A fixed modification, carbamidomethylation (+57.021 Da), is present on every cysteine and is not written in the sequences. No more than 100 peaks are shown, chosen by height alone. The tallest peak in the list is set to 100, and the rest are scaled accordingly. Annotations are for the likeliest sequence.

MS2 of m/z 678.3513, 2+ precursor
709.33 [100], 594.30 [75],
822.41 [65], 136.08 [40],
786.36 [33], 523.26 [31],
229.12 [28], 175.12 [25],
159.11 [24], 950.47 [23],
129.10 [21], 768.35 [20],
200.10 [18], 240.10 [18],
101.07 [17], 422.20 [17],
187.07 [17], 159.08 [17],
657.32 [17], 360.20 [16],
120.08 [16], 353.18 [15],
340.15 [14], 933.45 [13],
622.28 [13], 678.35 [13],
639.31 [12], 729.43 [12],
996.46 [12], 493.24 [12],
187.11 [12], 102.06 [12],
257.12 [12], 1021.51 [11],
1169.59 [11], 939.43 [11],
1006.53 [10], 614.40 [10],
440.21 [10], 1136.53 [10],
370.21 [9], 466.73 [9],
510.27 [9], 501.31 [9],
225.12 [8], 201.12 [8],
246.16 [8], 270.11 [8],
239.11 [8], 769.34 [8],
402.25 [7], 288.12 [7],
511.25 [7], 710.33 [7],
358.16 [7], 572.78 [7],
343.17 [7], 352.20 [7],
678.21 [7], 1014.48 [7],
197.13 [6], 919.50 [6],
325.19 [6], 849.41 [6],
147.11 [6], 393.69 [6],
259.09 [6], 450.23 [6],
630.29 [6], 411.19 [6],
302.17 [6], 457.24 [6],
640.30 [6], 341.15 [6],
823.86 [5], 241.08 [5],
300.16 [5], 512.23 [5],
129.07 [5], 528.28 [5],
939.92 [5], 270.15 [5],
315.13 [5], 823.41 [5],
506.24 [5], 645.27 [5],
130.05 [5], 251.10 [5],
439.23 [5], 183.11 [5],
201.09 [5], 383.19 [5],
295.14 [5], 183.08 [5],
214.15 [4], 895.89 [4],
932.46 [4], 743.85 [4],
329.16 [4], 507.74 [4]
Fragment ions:
* 175.12 = y1 +R
* 402.25 = y3 +VQ
* 501.31 = y4 +V
* 614.40 = y5 +I
* 729.43 = y6 +D
* 919.50 = y7 +W[Trp->Kynurenin]
* 1006.53 = y8 +S
* 1169.59 = y9 +Y
* 187.11 = b2 +SV
* 159.11 = a2
* 678.35 = p++
* 101.07 = Imm-Q
* 136.08 = Imm-Y
Match: SVYSW[Trp->Kynurenin]DIVVQR [toss-up]

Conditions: Sample species: Homo sapiens. Experimental condition: material: CD4+ T helper cells (TH0 culture); treatment: UV crosslinking; extract: oligo-dT RNA interactome capture eluate, RNase treated. The sample was digested using trypsin. Recorded with HCD fragmentation (instrument: Q Exactive HF).